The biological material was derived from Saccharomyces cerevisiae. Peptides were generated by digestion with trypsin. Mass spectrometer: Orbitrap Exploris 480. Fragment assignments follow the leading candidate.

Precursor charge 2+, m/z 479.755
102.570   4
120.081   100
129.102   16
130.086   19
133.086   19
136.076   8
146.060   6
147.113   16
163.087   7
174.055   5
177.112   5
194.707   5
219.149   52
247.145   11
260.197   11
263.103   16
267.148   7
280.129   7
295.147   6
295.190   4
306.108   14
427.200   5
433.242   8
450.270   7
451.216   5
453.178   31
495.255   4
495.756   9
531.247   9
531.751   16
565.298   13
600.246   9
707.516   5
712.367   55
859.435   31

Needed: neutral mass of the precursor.
Applying (m/z − 1.00728) × 2 yields 957.495 Da.

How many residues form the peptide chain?
7 residues.

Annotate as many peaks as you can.
imm(F) at 120.081, y1-18 at 129.102, y1-17 at 130.086, y1 at 147.113, a2 at 219.149, b2 at 247.145, y2 at 260.197, FD internal at 263.103, DW[Trp->Kynurenin] internal at 306.108, y3-17 at 433.242, y3 at 450.270, FDW[Trp->Kynurenin] internal at 453.178, y4 at 565.298, FFDW[Trp->Kynurenin] internal at 600.246, y5 at 712.367, y6 at 859.435

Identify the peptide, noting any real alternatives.
VFFDW[Trp->Kynurenin]IK
Chance of being right: 0.90

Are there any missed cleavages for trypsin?
No site was missed.

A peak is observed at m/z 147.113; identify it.
Identity of m/z 147.113: y1 - the last residue (K), charge 1+.

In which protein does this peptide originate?
Rotenone-insensitive NADH-ubiquinone oxidoreductase, mitochondrial (NDI1, P32340), residues 495 to 501.

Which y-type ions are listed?
y1, y2, y3, y4, y5 and y6.